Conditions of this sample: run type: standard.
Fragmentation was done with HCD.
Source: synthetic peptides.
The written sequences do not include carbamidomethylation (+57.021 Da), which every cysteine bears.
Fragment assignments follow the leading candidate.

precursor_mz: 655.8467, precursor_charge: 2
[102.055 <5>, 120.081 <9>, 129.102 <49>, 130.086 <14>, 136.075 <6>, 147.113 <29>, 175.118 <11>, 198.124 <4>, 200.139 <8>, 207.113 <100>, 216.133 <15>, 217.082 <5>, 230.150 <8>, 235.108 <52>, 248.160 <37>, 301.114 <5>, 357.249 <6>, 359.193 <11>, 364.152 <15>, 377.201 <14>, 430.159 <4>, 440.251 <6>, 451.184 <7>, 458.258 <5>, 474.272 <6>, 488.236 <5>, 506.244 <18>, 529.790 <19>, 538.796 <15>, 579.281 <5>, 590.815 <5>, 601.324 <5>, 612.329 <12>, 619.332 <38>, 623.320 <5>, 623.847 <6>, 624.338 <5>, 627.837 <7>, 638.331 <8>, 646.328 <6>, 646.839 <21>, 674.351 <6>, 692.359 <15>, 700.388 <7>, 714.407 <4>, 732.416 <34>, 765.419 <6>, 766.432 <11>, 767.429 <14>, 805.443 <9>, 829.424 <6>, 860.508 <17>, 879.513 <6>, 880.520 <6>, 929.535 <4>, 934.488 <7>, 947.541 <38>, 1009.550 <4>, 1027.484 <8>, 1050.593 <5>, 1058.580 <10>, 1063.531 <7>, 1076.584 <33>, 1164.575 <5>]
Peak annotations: 102.055 imm. E, 120.081 imm. F, 129.102 y1-H2O, 130.086 y1-NH3, 147.113 y1, 198.124 int. SK-H2O, 207.113 a2, 216.133 int. SK, 217.082 int. ES, 230.150 y2-H2O, 235.108 b2, 248.160 y2, 359.193 y3-H2O, 364.152 b3, 377.201 y3, 451.184 b4, 458.258 int. ESKI, 474.272 y8 2+, 488.236 y4-H2O, 506.244 y4, 529.790 y9-H2O 2+, 538.796 y9 2+, 579.281 b5, 601.324 y5-H2O, 612.329 y10 2+, 619.332 y5, 646.839 p-H2O 2+, 674.351 b6-H2O, 692.359 b6, 714.407 y6-H2O, 732.416 y6, 805.443 b7, 860.508 y7, 929.535 y8-H2O, 934.488 b8, 947.541 y8, 1058.580 y9-H2O, 1063.531 b9, 1076.584 y9, 1164.575 b10
Call: SFESKILEETK
Probability: 99%
Modifications: none | Chemical formula: C58H95N13O21 | Precursor error: +1.8 ppm | Share of listed intensity explained: 82% | Cleavages seen: 10 of 10 | Measured neutral mass: 1309.679 Da | Stretches of unproven order: none